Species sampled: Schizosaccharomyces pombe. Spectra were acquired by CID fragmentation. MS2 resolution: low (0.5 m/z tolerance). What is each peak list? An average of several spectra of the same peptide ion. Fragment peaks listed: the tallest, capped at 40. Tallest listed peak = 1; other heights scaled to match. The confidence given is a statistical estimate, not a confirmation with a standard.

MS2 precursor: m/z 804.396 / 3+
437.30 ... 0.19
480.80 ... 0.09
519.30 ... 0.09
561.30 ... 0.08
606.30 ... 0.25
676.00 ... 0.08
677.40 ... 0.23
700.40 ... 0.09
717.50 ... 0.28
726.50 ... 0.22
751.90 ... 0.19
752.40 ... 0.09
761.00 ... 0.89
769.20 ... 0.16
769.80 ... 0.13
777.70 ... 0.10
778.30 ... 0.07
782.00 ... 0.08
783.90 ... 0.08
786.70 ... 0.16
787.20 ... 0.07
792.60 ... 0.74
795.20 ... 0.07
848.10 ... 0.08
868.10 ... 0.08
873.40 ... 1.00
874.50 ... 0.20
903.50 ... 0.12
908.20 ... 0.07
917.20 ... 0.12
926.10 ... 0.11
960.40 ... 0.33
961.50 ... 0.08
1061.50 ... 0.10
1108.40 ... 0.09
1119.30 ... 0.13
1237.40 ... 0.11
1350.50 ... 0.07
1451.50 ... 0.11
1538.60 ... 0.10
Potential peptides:
1) ALDNFGVDYIELTSPVASEQSR: 0.90
Mods: none; Elemental formula: C105H163N27O38; Calculated mass: 2410.1652 Da; Matched intensity: 71%; Organism: Schizosaccharomyces pombe
Peak labels:
y4: 519.30
y5 +S: 606.30
y6 +A: 677.40
y8 +PV: 873.40
y8++: 437.30
y9 +S: 960.40
y9++: 480.80
y10 +T: 1061.50
y15++: 848.10
y17++ +GV: 926.10
b5: 561.30
b10: 1108.40
b11 +E: 1237.40
b12 +L: 1350.50
b12++: 676.00
b13 +T: 1451.50
b13++: 726.50
b14 +S: 1538.60
b14++: 769.80
b16++ +PV: 868.10
b17++ +A: 903.50
b21++: 1119.30
b14-H2O++: 761.00
b7 or b13-H2O++: 717.50
y8 M+1: 874.50
y9 M+1: 961.50